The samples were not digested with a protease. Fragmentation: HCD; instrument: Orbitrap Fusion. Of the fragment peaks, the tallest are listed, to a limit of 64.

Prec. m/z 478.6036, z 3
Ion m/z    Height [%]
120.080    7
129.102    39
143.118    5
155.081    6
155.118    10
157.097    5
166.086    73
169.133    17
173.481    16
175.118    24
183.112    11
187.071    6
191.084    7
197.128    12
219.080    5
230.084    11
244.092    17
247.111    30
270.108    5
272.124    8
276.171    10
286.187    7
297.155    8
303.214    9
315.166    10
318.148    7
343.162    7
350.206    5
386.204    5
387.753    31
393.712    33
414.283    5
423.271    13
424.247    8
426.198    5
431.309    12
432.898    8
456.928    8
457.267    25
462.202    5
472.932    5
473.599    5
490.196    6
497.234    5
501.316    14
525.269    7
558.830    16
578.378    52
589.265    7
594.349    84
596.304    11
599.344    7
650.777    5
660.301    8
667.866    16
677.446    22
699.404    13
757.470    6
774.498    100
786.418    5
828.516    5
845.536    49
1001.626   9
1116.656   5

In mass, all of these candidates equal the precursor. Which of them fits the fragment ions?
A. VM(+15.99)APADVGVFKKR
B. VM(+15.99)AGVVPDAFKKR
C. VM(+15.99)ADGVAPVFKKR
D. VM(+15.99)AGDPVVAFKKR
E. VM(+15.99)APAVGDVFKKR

Choose C, VM(+15.99)ADGVAPVFKKR. Matching b and y ions: 11 for A, 10 for B, 20 for C, 11 for D and 11 for E.

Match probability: 99%
Fragment ions:
120.080: immonium F
129.102: GV-CO internal
157.097: GV internal
169.133: PV-CO internal
175.118: y1
183.112: b2-CH4SO
187.071: AD internal
191.084: M(+15.99)A-CO internal
197.128: PV internal
219.080: M(+15.99)A internal
244.092: ADG internal
247.111: b2
272.124: DGV internal
276.171: FK internal
286.187: y2-NH3
303.214: y2
318.148: b3
343.162: ADGV internal
387.753: y6++
414.283: y3-NH3
423.271: y7++
426.198: b5-CH4SO
431.309: y3
457.267: precursor-CH4SO+++
462.202: a5
472.932: precursor-NH3+++
490.196: b5
501.316: y9++
525.269: b6-CH4SO
558.830: y10++
578.378: y4
589.265: b6
594.349: y11++
596.304: b7-CH4SO
660.301: b7
667.866: y12++
677.446: y5
757.470: y6-NH3
774.498: y6
828.516: y7-NH3
845.536: y7
1001.626: y9
1116.656: y10